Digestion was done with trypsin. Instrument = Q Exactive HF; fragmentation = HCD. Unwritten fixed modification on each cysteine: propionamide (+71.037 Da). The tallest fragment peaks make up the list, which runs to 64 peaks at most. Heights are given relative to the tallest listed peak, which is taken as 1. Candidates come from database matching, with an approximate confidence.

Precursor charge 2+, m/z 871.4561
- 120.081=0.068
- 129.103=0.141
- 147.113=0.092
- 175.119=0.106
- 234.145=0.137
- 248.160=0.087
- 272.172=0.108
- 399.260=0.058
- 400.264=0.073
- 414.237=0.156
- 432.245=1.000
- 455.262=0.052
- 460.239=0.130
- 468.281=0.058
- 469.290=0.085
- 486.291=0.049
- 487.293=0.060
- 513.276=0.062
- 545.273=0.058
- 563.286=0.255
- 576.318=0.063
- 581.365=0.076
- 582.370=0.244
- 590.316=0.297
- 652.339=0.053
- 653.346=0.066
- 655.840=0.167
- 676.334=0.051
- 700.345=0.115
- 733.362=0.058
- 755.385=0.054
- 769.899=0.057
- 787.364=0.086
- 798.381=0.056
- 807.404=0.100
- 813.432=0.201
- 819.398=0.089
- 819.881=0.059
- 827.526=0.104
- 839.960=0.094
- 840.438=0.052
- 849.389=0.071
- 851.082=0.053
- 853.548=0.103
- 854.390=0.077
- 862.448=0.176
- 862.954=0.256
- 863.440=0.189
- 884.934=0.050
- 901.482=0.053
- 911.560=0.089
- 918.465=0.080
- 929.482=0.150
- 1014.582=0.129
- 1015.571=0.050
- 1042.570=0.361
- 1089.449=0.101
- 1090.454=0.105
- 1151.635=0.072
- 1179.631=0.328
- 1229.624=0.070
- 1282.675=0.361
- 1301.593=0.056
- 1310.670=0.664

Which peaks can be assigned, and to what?
129.103 (y1-18), 147.113 (y1), 234.145 (y2), 414.237 (y4-18), 432.245 (y4), 513.276 (b4), 545.273 (y5-18), 563.286 (y5), 590.316 (b10^2), 655.840 (b11^2), 676.334 (b5), 700.345 (y6), 733.362 (b6), 813.432 (y7), 862.448 (precursor-18^2), 862.954 (precursor-17^2), 929.482 (b8), 1042.570 (b9), 1151.635 (a10), 1179.631 (b10), 1229.624 (y11), 1282.675 (a11), 1310.670 (b11)

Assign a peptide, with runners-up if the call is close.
{"LRNEYGPVLHMPTSK": "99%"}

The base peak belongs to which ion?
That peak, m/z 432.245, is y4: the last 4 residues (PTSK), charge 1+.